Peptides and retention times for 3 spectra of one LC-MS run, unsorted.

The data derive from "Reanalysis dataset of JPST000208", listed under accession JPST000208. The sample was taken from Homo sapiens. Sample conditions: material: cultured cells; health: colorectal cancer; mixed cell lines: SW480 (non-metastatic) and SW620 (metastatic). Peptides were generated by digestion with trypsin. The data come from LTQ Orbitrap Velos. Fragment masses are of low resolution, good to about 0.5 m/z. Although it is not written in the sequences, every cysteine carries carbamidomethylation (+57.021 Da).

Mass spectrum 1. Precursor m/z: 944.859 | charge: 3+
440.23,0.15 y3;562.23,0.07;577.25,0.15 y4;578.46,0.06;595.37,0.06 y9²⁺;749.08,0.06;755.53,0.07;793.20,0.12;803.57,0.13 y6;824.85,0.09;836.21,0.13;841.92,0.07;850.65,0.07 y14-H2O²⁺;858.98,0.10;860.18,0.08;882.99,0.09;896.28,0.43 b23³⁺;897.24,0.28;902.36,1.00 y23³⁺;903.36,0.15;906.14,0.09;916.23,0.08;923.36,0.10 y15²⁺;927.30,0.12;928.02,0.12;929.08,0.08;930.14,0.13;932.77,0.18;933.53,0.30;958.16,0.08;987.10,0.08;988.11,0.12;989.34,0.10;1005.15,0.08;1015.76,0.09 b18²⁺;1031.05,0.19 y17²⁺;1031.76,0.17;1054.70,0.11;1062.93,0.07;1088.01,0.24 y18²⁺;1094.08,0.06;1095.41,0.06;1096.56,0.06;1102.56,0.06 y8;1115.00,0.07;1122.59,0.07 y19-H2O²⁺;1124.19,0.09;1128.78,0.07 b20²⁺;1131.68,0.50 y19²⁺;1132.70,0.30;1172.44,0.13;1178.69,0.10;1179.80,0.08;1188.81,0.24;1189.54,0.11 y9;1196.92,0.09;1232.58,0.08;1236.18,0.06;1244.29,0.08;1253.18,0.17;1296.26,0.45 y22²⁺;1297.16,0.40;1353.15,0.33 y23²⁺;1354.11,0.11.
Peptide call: KLSELSNSQQSVQTLSLWLIHHRK (firm)
tR = 57.7 min

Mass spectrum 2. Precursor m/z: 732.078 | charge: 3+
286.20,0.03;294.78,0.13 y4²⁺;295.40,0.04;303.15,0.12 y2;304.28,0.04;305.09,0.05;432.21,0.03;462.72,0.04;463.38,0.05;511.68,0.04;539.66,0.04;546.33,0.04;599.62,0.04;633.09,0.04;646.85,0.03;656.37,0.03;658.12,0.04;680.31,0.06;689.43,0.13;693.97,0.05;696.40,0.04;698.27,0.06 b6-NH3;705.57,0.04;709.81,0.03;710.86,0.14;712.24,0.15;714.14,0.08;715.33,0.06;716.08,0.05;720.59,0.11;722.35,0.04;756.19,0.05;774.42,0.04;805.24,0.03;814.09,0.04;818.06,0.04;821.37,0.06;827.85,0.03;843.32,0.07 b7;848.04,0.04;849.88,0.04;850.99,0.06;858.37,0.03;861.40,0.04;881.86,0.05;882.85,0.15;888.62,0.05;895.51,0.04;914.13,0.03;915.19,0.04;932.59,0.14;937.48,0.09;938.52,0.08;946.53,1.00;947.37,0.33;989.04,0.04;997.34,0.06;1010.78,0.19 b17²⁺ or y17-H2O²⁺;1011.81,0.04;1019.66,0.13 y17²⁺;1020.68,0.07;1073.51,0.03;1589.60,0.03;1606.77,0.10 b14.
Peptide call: RFQILGKVYSVLSDREQR (firm)
tR = 56.8 min

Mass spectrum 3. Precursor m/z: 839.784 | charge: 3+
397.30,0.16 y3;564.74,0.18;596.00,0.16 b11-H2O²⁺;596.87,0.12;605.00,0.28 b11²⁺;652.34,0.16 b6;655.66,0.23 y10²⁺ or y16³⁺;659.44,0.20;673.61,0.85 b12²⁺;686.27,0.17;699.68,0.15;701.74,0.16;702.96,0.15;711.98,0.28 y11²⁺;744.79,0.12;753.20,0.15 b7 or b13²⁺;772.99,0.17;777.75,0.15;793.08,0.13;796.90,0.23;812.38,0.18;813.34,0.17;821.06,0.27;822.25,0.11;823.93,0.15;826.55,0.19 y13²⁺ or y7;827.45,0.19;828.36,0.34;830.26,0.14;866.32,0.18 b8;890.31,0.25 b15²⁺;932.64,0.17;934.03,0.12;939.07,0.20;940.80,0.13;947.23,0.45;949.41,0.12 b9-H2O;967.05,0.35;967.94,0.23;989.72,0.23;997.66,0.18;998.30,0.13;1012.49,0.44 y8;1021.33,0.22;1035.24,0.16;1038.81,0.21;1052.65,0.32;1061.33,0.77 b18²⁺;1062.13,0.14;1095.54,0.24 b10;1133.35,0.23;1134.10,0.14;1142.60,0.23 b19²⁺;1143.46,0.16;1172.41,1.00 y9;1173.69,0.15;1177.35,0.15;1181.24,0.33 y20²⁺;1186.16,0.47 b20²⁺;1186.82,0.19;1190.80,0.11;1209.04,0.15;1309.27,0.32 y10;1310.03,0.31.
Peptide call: RPELGVTLTKLHCWSLTQYSK (firm)
tR = 55.2 min